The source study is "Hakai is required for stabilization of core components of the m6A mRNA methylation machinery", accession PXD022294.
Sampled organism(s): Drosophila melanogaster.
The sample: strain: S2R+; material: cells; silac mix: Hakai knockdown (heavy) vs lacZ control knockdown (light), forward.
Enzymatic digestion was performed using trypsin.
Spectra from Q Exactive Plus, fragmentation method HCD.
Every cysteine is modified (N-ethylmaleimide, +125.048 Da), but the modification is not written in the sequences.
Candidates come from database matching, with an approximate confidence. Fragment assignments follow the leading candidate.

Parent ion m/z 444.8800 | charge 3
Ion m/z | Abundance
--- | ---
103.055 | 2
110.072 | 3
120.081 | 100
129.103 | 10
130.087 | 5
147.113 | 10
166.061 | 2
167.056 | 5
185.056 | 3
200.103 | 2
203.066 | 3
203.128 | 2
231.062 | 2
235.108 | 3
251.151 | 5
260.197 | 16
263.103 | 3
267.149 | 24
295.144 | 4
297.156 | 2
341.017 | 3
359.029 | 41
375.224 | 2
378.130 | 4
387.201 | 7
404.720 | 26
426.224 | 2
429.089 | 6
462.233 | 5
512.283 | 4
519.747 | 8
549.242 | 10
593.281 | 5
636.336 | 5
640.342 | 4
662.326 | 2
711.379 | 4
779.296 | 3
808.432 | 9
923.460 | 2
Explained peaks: 110.072 is immonium H; 120.081 is immonium F; 129.103 is y1-H2O; 130.087 is y1-NH3; 147.113 is y1; 200.103 is int. AQ; 203.066 is int. DD-CO; 231.062 is int. DD; 235.108 is int. FD-CO; 260.197 is y2; 263.103 is int. FD; 267.149 is a2; 295.144 is b2; 297.156 is int. PAQ; 375.224 is y3; 378.130 is int. FDD; 404.720 is y7^2; 462.233 is y8^2; 512.283 is y4; 519.747 is y9^2; 549.242 is int. PAQHD; 593.281 is y10^2; 640.342 is y5; 662.326 is int. PAQHDL; 711.379 is y6; 808.432 is y7; 923.460 is y8
ID: FFDDPAQHDLK
Match probability: 99%
Chemical formula: C61H85N15O19
Intensity explained: 76%
Bonds covered: 10 of 10
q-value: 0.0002
Protein: GH11341p (Rpn5, Q9V3Z4)
Precursor neutral mass: 1331.618 Da